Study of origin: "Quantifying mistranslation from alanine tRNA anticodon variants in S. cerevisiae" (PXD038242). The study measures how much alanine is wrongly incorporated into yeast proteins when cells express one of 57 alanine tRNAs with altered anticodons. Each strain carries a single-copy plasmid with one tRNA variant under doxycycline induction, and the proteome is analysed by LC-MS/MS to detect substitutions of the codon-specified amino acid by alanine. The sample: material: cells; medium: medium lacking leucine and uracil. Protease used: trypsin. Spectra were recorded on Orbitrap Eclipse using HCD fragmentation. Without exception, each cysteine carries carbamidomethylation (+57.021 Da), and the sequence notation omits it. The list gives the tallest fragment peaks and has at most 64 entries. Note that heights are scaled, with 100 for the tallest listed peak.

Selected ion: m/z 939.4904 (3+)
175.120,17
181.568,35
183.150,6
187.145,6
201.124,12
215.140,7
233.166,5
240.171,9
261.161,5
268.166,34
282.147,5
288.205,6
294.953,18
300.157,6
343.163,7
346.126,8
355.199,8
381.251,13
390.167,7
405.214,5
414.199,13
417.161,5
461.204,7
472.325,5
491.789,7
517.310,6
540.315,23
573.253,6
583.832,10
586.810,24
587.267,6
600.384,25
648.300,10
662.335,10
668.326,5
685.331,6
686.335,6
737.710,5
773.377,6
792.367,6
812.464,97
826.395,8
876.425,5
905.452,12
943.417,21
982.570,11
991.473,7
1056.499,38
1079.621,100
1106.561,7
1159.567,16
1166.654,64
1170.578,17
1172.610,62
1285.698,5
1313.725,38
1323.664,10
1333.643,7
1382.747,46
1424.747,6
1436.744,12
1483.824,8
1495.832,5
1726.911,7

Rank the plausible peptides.
* ITEDAGVSAFVNEK[Acetyl]FSPK[Acetyl]PDQALIR 90%

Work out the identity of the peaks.
175.12 y1
288.21 y2
472.33 y4
600.38 y5
812.46 y7
982.57 y8
491.79 y8^2+
1079.62 y9
540.32 y9^2+
1166.65 y10
583.83 y10^2+
1313.73 y11
1483.82 y12
1726.91 y14
215.14 b2
587.27 b6
686.34 b7
773.38 b8
991.47 b10
1333.64 b13
668.33 b7-H2O
826.40 b9-H2O
187.15 a2
240.17 int PK[Acetyl]-CO
268.17 int PK[Acetyl]
282.15 int EK[Acetyl]-H2O
300.16 int EK[Acetyl]
343.16 int VNE
346.13 int TED
355.20 int SPK[Acetyl]
405.21 int K[Acetyl]FS
414.20 int NEK[Acetyl]
417.16 int TEDA

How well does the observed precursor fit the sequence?
The m/z should be 939.4870 in theory, so the error is +3.6 ppm.

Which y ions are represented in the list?
y1, y2, y4, y5, y7, y8, y9, y10, y11, y12 and y14.